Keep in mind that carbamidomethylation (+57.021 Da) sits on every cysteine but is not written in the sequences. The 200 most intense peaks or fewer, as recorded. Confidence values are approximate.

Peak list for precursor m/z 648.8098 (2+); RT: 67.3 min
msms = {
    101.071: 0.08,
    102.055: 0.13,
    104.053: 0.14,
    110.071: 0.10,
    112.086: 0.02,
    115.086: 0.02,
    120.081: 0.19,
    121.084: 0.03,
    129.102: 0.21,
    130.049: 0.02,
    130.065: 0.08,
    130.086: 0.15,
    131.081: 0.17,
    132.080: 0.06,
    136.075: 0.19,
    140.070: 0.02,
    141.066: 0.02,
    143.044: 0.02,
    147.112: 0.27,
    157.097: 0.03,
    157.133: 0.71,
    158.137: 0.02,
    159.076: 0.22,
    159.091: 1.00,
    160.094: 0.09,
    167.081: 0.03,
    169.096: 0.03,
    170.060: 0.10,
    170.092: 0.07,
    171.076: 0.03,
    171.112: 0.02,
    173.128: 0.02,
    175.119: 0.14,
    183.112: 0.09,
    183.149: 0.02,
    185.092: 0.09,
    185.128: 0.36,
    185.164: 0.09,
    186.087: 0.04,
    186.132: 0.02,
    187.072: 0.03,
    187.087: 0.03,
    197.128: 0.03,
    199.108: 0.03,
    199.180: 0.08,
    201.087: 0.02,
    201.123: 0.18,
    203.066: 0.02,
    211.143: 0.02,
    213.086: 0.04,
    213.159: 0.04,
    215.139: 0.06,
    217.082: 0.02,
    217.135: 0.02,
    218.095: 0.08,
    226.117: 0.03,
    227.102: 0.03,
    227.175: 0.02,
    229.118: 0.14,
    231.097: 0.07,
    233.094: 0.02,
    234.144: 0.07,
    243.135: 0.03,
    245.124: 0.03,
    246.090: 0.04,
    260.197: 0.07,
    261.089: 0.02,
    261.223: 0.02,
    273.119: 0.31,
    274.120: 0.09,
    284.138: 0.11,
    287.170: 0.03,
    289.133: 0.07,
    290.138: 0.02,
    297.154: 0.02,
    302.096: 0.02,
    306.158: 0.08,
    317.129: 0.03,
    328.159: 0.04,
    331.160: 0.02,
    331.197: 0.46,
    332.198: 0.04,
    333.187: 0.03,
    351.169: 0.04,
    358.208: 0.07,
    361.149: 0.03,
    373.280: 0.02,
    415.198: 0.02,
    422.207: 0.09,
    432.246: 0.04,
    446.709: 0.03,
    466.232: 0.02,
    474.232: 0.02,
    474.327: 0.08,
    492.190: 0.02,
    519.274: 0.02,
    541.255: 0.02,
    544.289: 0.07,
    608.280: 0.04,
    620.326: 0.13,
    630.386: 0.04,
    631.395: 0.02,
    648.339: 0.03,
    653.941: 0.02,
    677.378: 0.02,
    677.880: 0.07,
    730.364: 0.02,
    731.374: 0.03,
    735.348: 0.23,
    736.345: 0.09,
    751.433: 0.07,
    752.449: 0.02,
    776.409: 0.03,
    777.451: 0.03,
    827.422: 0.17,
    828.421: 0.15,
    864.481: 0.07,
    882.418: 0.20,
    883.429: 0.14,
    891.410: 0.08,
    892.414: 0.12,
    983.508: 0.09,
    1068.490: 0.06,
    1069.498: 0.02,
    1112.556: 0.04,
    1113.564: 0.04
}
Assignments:
ion	m/z
y1 +K	147.112
y2 +S	234.144
y3 +P	331.197
y4 +T	432.246
y5 +S	519.274
y6 +T	620.326
y7 +D	735.348
y8 +F	882.418
y9 +W	1068.490
b2 +LD	229.118
b3 +W	415.198
y1-H2O	129.102
y1-NH3	130.086
a2	201.123
imm F	120.081
imm W	159.091
imm F iso1	121.084
imm W iso1	160.094
y3 iso1	332.198
y7 iso1	736.345
y9 iso1	1069.498
Interpretation: LDWFDTSTPSK (firm)
PTMs: none | Chemical formula: C59H85N13O20 | Monoisotopic mass: 1295.6034 Da | Precursor mass error: +1.3 ppm | Explained intensity: 35% | Bonds covered: 9 of 10 | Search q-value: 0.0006 | Source protein: Peptidyl-prolyl cis-trans isomerase (PANT1444_LOCUS16962, A0A6T7TC19) | Measured neutral mass: 1295.605 Da | Cleavage: one end was not made by the enzyme

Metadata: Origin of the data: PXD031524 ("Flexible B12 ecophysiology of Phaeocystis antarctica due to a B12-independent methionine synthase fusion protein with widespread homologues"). The sample was prepared from Phaeocystis antarctica. The protease here was trypsin. The peptides were measured on Q Exactive.